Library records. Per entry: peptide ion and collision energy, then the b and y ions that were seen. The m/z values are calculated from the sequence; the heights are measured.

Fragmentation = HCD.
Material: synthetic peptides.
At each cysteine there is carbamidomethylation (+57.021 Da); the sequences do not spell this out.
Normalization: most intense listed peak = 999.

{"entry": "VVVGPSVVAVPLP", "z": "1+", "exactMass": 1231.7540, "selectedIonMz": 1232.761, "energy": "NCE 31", "Mz": [199.144, 298.213, 326.207, 355.234, 425.276, 539.319, 638.387, 737.456, 808.493, 907.561], "relInt": [120, 100, 130, 110, 80, 739, 539, 220, 999, 220], "annotation": ["b_2", "b_3", "y_3", "b_4", "y_4", "b_6", "b_7", "b_8", "b_9", "b_10"]}

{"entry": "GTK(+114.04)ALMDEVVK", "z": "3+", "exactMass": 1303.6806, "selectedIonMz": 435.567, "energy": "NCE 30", "Mz": [147.113, 159.076, 173.128, 236.629, 246.181, 293.171, 295.163, 345.250, 360.683, 401.214, 472.251, 474.292, 573.813, 585.336, 589.319, 720.360, 833.444, 904.481, 960.445], "relInt": [300, 80, 20, 20, 400, 20, 10, 190, 40, 210, 320, 300, 40, 330, 999, 979, 180, 90, 10], "annotation": ["y_1", "b_2", "y_3 2+", "b_4 2+", "y_2", "b_5 2+", "y_5 2+", "y_3", "y_6 2+", "b_3", "b_4", "y_4", "y_9 2+", "b_5", "y_5", "y_6", "y_7", "y_8", "b_8"]}

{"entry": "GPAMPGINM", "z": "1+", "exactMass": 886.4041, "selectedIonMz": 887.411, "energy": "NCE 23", "Mz": [226.119, 357.159, 454.212, 511.233, 531.260, 624.317, 662.300, 738.360], "relInt": [10, 30, 10, 20, 999, 240, 120, 90], "annotation": ["b_3", "b_4", "b_5", "b_6", "y_5", "b_7", "y_6", "b_8"]}

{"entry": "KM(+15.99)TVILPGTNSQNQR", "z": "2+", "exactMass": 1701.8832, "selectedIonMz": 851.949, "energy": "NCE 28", "Mz": [175.119, 276.138, 377.185, 476.254, 501.242, 589.338, 702.422, 746.354, 787.901, 904.423, 1001.476, 1114.560, 1227.644, 1326.712, 1427.760], "relInt": [40, 60, 20, 60, 20, 120, 220, 20, 20, 40, 999, 340, 240, 50, 100], "annotation": ["y_1", "b_2", "b_3", "b_4", "y_9 2+", "b_5", "b_6", "y_6", "y_14 2+", "y_8", "y_9", "y_10", "y_11", "y_12", "y_13"]}

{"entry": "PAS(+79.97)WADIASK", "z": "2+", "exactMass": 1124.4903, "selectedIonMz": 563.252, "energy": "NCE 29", "Mz": [147.113, 169.097, 234.145, 305.182, 336.096, 418.266, 533.293, 604.330, 708.239, 790.409, 821.323, 957.408, 1028.445], "relInt": [999, 779, 739, 689, 549, 859, 350, 729, 619, 839, 140, 490, 220], "annotation": ["y_1", "b_2", "y_2", "y_3", "b_3", "y_4", "y_5", "y_6", "b_6", "y_7", "b_7", "y_8", "y_9"]}

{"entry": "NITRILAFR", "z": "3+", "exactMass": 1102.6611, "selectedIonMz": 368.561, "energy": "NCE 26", "Mz": [175.119, 228.134, 243.145, 322.187, 388.250, 393.224, 438.774, 485.283, 495.316, 506.309, 598.367, 619.393], "relInt": [70, 20, 10, 100, 70, 360, 999, 20, 150, 100, 10, 60], "annotation": ["y_1", "b_2", "b_4 2+", "y_2", "y_6 2+", "y_3", "y_7 2+", "b_4", "y_8 2+", "y_4", "b_5", "y_5"]}

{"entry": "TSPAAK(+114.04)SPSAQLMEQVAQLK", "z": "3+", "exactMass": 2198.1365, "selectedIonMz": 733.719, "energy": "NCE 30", "Mz": [147.113, 189.087, 260.197, 286.140, 357.177, 388.255, 428.214, 459.293, 473.755, 558.361, 627.328, 670.352, 686.420, 721.887, 757.384, 765.403, 815.462, 886.472, 921.991, 941.469, 946.503, 957.509, 1006.036, 1059.587, 1187.645, 1345.714, 1442.767], "relInt": [260, 320, 190, 30, 90, 220, 60, 410, 80, 240, 40, 120, 370, 120, 120, 70, 739, 100, 100, 50, 999, 100, 430, 410, 90, 50, 100], "annotation": ["y_1", "b_2", "y_2", "b_3", "b_4", "y_3", "b_5", "y_4", "y_8 2+", "y_5", "b_12 2+", "b_6", "y_6", "y_13 2+", "b_7", "y_14 2+", "y_7", "y_15 2+", "y_16 2+", "b_9", "y_8", "y_17 2+", "y_18 2+", "y_9", "y_10", "y_12", "y_13"]}

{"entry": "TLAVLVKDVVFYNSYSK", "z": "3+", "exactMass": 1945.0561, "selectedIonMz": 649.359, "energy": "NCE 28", "Mz": [147.113, 215.139, 234.145, 286.176, 381.177, 385.245, 397.208, 420.763, 454.711, 484.240, 498.329, 597.397, 598.283, 675.340, 724.875, 761.346, 781.417, 830.951, 840.519, 866.469, 908.415, 923.011, 939.587, 1007.483, 1038.656, 1106.552, 1185.724, 1221.579, 1349.674, 1448.742], "relInt": [70, 500, 80, 260, 10, 80, 50, 30, 90, 110, 80, 60, 230, 150, 130, 400, 230, 230, 180, 999, 599, 10, 250, 190, 90, 60, 10, 180, 110, 30], "annotation": ["y_1", "b_2", "y_2", "b_3", "y_6 2+", "b_4", "y_3", "b_8 2+", "y_7 2+", "y_4", "b_5", "b_6", "y_5", "y_11 2+", "y_12 2+", "y_6", "y_13 2+", "y_14 2+", "b_8", "y_15 2+", "y_7", "y_16 2+", "b_9", "y_8", "b_10", "y_9", "b_11", "y_10", "y_11", "y_12"]}